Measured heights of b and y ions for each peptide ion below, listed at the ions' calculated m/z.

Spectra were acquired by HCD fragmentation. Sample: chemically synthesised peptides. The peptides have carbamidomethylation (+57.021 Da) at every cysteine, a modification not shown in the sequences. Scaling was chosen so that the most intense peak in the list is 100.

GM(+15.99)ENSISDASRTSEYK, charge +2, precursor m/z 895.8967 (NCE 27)
147.113 13 y1
205.064 15 b2
310.176 82 y2
334.107 9 b3
448.150 9 b4
627.298 13 y5
729.347 49 y13^2
793.868 47 y14^2
870.432 15 y7
941.469 67 y8
1056.496 33 y9
1143.528 100 y10
1256.612 38 y11
1343.644 35 y12
1481.617 71 b14
1644.681 27 b15

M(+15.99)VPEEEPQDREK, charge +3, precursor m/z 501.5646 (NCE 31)
147.113 2 y1
247.111 12 b2
386.701 9 y6^2
432.257 5 y3
515.744 4 y8^2
547.283 3 y4
580.265 6 y9^2
628.791 100 y10^2
675.342 2 y5
678.326 2 y11^2
772.395 23 y6
901.437 5 y7
1030.480 9 y8
1159.523 4 y9

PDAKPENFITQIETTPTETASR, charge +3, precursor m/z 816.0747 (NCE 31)
175.119 9 y1
213.087 5 b2
262.151 3 y2
284.124 5 b3
333.188 3 y3
381.193 13 y7^2
412.219 10 b4
431.717 4 y8^2
434.236 11 y4
450.217 7 b8^2
506.759 3 b9^2
557.282 10 b10^2
563.278 5 y5
621.312 5 b11^2
638.314 6 b6
664.326 6 y6
677.854 2 b12^2
752.357 19 b7
761.379 100 y7
862.427 24 y8
899.426 32 b8
963.474 47 y9
1012.510 28 b9
1092.517 54 y10
1113.557 9 b10
1205.601 19 y11
1241.616 16 b11
1333.659 4 y12
1354.700 4 b12
1434.707 7 y13

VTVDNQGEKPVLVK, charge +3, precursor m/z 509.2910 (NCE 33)
147.113 74 y1
201.123 72 b2
246.181 43 y2
359.265 19 y3
435.276 1 y8^2
458.334 1 y4
486.243 3 b9^2
499.306 11 y9^2
555.386 34 y5
556.327 34 y10^2
613.841 100 y11^2
663.375 100 y12^2
683.481 12 y6
713.899 58 y13^2
812.524 4 y7
869.545 34 y8
997.604 4 y9
1068.532 3 b10
1111.647 5 y10
1226.674 10 y11
1280.684 3 b12

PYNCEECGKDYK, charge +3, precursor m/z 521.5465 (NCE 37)
147.113 44 y1
261.123 25 b2
310.176 100 y2
375.166 24 b3
385.679 3 y6^2
425.203 19 y3
535.197 14 b4
553.298 5 y4
594.737 8 y9^2
610.320 21 y5
627.232 7 b10^2
651.758 6 y10^2
664.240 8 b5
733.290 3 y11^2
770.350 19 y6
793.282 4 b6
899.393 12 y7
1028.435 9 y8
1188.466 6 y9
1302.509 2 y10

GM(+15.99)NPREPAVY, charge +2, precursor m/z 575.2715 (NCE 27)
182.081 58 y1
205.064 13 b2
281.150 28 y2
319.107 7 b3
351.155 1 b6^2
399.682 3 b7^2
435.200 30 b8^2
449.239 6 y4
484.735 36 b9^2
572.261 4 b5
701.304 14 b6
734.383 2 y6
798.356 2 b7
831.436 22 y7
869.393 100 b8
945.479 26 y8
968.462 75 b9

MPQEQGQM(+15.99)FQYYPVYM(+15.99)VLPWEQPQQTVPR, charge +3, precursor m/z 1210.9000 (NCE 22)
272.172 35 y2
371.240 6 y3
472.288 4 y4
600.346 2 y5
614.260 1 b5
683.349 46 y11^2
739.891 13 y12^2
799.340 2 b7
825.458 26 y7
944.475 3 y15^2
946.376 4 b8
953.516 13 y8
1042.535 12 y17^2
1082.559 8 y9
1093.444 3 b9
1124.067 3 y18^2
1221.503 7 b10
1268.638 3 y10
1269.628 2 y20^2
1365.691 100 y11
1384.566 16 b11
1478.775 14 y12
1547.629 45 b12
1577.844 3 y13
1724.879 2 y14
1743.750 10 b14

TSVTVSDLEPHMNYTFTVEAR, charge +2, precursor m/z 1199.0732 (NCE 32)
175.119 6 y1
189.087 6 b2
246.156 14 y2
288.155 6 b3
375.199 6 y3
389.203 9 b4
488.271 4 b5
575.315 6 y5
684.822 7 y11^2
690.330 7 b7
722.383 5 y6
733.348 21 y12^2
823.431 7 y7
932.457 5 b9
955.441 9 y16^2
986.494 6 y8
1055.499 10 y18^2
1100.537 16 y9
1166.569 4 b11
1231.578 17 y10
1368.636 5 y11
1465.689 100 y12
1594.732 17 y13
1707.816 7 y14
1822.843 7 y15
1909.875 11 y16

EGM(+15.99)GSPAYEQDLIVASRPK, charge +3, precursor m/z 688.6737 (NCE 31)
147.113 3 y1
187.071 3 b2
244.166 8 y2
279.672 1 y5^2
329.206 3 y6^2
334.107 5 b3
385.748 2 y7^2
400.267 5 y3
442.290 2 y8^2
478.160 4 b5
487.299 15 y4
558.336 44 y5
563.833 2 y10^2
628.354 4 y11^2
646.250 3 b7
657.404 65 y6
709.886 14 y12^2
745.404 6 y13^2
770.488 33 y7
793.930 100 y14^2
809.313 2 b8
837.446 8 y15^2
865.957 15 y16^2
883.572 12 y8
998.599 13 y9
1126.658 10 y10
1181.442 2 b11
1255.700 8 y11
1418.764 5 y12
1489.801 3 y13

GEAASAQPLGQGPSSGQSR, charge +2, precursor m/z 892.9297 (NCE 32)
175.119 2 y1
187.071 5 b2
258.108 13 b3
262.151 3 y2
329.146 8 b4
416.178 6 b5
447.231 6 y4
487.215 10 b6
534.263 4 y5
585.797 13 y12^2
615.273 9 b7
649.826 3 y13^2
718.348 11 y7
775.369 25 y8
825.410 2 b9
882.432 1 b10
903.428 6 y9
960.449 22 y10
1010.490 3 b11
1073.533 5 y11
1170.586 100 y12
1298.645 11 y13
1369.682 5 y14
1456.714 5 y15

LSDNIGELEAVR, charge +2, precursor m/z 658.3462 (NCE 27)
175.119 6 y1
201.123 9 b2
274.187 3 y2
316.150 4 b3
345.224 8 y3
430.193 24 b4
474.267 10 y4
543.277 17 b5
587.351 14 y5
716.394 9 y6
729.341 1 b7
773.415 100 y7
886.499 10 y8
1000.542 6 y9
1115.569 8 y10
1202.601 5 y11